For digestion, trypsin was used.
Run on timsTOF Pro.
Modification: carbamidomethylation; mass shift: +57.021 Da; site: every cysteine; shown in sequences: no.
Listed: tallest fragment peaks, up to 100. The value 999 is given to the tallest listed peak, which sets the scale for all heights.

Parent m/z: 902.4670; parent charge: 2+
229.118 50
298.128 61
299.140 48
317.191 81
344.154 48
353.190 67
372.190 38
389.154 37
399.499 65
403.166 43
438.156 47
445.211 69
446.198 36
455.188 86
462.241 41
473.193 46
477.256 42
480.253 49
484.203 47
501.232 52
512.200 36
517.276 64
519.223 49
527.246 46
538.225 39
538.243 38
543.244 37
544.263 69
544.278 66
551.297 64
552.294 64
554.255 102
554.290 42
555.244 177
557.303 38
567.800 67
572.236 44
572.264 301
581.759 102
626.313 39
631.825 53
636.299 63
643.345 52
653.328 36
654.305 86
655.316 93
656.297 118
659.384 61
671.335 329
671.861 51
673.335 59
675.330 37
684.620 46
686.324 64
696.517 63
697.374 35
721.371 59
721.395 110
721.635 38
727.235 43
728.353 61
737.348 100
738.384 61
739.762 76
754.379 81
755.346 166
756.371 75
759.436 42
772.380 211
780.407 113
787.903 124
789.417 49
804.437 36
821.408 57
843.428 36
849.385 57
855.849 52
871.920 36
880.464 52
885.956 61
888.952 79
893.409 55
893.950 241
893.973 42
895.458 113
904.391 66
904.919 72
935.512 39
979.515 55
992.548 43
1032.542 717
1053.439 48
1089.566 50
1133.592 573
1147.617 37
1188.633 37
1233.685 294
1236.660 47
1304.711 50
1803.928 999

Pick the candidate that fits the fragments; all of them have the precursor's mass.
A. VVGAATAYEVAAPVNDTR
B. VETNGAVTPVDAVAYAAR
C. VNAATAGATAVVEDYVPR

Choose B, VETNGAVTPVDAVAYAAR. Matched b and y ion counts: 4 for A, 11 for B and 0 for C.

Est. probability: 99%
Fragment matches:
m/z 229.12: b(2)
m/z 317.19: y(3)
m/z 344.15: TNGA internal
m/z 462.24: y(4)-H2O
m/z 480.25: y(4)
m/z 484.20: b(5)-NH3
m/z 501.23: b(5)
m/z 551.30: y(5)
m/z 554.26: b(6)-H2O
m/z 555.24: b(6)-NH3
m/z 572.26: b(6)
m/z 643.35: y(13)-H2O^2
m/z 653.33: b(7)-H2O
m/z 654.31: b(7)-NH3
m/z 671.34: b(7)
m/z 671.86: y(14)-H2O^2
m/z 721.40: y(7)
m/z 754.38: b(8)-H2O
m/z 755.35: b(8)-NH3
m/z 772.38: b(8)
m/z 893.95: prec-NH3^2
m/z 1032.54: y(10)
m/z 1133.59: y(11)
m/z 1803.93: prec